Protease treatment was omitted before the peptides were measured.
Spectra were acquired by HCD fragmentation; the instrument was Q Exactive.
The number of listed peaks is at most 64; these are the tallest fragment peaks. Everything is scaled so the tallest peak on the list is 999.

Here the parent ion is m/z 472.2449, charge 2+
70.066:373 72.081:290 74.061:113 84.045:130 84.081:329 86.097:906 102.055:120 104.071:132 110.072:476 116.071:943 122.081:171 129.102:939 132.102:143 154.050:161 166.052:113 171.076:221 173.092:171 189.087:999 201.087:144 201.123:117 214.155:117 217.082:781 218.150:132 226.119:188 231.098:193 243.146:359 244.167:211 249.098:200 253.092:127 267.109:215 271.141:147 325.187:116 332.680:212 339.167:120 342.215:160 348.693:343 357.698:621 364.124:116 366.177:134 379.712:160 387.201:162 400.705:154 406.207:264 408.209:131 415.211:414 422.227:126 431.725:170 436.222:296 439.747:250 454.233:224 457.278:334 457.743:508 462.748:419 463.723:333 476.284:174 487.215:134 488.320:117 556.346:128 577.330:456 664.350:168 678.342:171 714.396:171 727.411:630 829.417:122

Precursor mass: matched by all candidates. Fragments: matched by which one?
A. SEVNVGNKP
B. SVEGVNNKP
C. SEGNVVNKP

It's C: SEGNVVNKP. b and y ions matched: 4 for A, 2 for B and 7 for C.

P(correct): 99%
Assigned peaks:
| m/z | ion |
|---|---|
| 70.066 | imm. P |
| 72.081 | imm. V |
| 84.045 | imm. E-H2O |
| 84.081 | imm. K-NH3 |
| 102.055 | imm. E |
| 116.071 | y1 |
| 189.087 | a2 |
| 217.082 | b2 |
| 244.167 | y2 |
| 271.141 | GNV internal |
| 342.215 | VNK internal |
| 457.278 | y4 |
| 487.215 | b5 |
| 556.346 | y5 |
| 727.411 | y7 |